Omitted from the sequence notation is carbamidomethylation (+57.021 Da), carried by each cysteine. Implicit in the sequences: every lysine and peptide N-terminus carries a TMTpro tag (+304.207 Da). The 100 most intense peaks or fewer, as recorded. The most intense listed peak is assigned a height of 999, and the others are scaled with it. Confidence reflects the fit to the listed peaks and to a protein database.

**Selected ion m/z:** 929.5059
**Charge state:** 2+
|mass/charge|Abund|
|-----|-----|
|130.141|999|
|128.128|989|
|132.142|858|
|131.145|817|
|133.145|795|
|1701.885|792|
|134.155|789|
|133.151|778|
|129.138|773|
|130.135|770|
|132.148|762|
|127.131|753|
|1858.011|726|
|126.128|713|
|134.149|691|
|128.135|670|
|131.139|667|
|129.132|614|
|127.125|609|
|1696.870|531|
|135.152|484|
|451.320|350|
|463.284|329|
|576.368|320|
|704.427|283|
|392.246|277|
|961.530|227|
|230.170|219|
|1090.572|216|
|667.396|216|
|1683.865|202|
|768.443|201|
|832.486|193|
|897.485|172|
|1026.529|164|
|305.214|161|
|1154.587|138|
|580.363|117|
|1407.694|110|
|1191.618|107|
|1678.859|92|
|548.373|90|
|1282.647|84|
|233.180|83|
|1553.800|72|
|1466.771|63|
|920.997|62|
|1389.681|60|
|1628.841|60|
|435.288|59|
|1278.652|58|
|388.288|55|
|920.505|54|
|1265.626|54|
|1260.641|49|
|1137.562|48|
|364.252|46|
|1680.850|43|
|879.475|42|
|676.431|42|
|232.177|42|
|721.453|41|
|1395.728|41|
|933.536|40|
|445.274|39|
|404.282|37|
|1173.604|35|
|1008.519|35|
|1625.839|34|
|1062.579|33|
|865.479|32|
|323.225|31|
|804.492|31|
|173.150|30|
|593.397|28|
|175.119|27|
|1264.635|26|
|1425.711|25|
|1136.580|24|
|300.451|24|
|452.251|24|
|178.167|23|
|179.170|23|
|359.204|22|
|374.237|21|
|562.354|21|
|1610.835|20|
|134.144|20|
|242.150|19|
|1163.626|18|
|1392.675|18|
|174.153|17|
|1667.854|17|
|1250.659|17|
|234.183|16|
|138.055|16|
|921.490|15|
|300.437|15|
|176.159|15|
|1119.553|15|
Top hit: SALQQEETSEK
Match confidence: 99%
Modified residues: only the fixed ones | Theoretical neutral mass: 1856.9977 Da | Intensity explained: 87% | Cleavages seen: 10 of 10 | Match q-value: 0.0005 | Peptide ends: one end was not made by the enzyme | Order taken from the database: none
Ions assigned: {"126.128": "tag reporter", "127.125": "tag reporter", "127.131": "tag reporter", "128.128": "tag reporter", "128.135": "tag reporter", "129.132": "tag reporter", "129.138": "tag reporter", "130.135": "tag reporter", "130.141": "tag reporter", "131.139": "tag reporter", "131.145": "tag reporter", "132.142": "tag reporter", "132.148": "tag reporter", "133.145": "tag reporter", "133.151": "tag reporter", "134.144": "tag reporter", "134.149": "tag reporter", "134.155": "tag reporter", "135.152": "tag reporter", "242.150": "internal-LQ", "305.214": "whole tag", "364.252": "a1", "392.246": "b1", "435.288": "a2", "445.274": "b2-H2O", "451.320": "y1", "463.284": "b2", "548.373": "a3", "562.354": "y2-H2O", "576.368": "b3", "580.363": "y2", "667.396": "y3", "676.431": "a4", "704.427": "b4", "768.443": "y4", "804.492": "a5", "832.486": "b5", "879.475": "y5-H2O", "897.485": "y5", "920.505": "p-H2O++", "933.536": "a6", "961.530": "b6", "1008.519": "y6-H2O", "1026.529": "y6", "1062.579": "a7", "1090.572": "b7", "1136.580": "y7-H2O", "1137.562": "y7-NH3", "1154.587": "y7", "1163.626": "a8", "1173.604": "b8-H2O", "1191.618": "b8", "1250.659": "a9", "1260.641": "b9-H2O", "1264.635": "y8-H2O", "1265.626": "y8-NH3", "1278.652": "b9", "1282.647": "y8", "1389.681": "b10-H2O", "1395.728": "y9", "1407.694": "b10", "1466.771": "y10", "1858.011": "p"}

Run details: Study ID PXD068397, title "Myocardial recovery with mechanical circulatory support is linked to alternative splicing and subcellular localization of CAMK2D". The biological material was derived from Homo sapiens. enzyme=trypsin. Instrument | Q Exactive HF-X. Fragment peaks have been charge-reduced to 1+ wherever their charge could be determined.